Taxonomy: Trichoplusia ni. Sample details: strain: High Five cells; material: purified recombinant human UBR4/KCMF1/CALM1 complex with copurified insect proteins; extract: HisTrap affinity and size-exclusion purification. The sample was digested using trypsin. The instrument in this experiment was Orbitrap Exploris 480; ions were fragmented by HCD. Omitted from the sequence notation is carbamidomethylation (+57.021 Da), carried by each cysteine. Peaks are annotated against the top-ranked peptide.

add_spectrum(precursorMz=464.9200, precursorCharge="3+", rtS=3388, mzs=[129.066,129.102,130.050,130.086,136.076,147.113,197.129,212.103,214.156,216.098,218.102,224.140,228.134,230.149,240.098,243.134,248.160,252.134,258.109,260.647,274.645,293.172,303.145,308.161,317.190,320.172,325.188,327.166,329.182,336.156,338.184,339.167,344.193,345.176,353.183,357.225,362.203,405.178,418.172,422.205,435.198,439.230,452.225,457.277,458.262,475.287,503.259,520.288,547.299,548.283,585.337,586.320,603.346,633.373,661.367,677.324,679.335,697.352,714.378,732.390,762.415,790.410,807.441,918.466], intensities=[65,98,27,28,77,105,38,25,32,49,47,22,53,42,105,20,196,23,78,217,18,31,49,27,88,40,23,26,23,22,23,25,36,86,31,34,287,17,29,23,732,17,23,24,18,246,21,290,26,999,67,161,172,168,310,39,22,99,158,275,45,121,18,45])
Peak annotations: y1 +K at 147.11, y2 +T at 248.16, y3 +N at 362.20, y4 +I at 475.29, y5 +Q at 603.35, y6 +E at 732.39, b2 +YR at 320.17, b3 +D at 435.20, b3(2+) at 218.10, b4 +I at 548.28, b4(2+) at 274.65, b5 +I at 661.37, b6 +E at 790.41, b7 +Q at 918.47, y1-H2O at 129.10, y1-NH3 at 130.09, y2-H2O at 230.15, y3-H2O at 344.19, y3-NH3 at 345.18, y4-H2O at 457.28, y4-NH3 at 458.26, y5-H2O at 585.34, y5-NH3 at 586.32, y5-H2O(2+) at 293.17, y6-H2O at 714.38, b2-NH3 at 303.15, b3-NH3 at 418.17, a4 at 520.29, a5 at 633.37, a6 at 762.42, NT internal at 216.10, IN internal at 228.13, EQ-H2O internal at 240.10, IE internal at 243.13, EQ internal at 258.11, INT internal at 329.18, immonium Y at 136.08
Peptide: YRDIIEQINTK
Assignment confidence: 0.99
Formula: C61H101N17O20
Precursor mass error: -1.9 ppm
Share of listed intensity explained: 83%
Organism: Trichoplusia ni
Observed mass: 1391.738 Da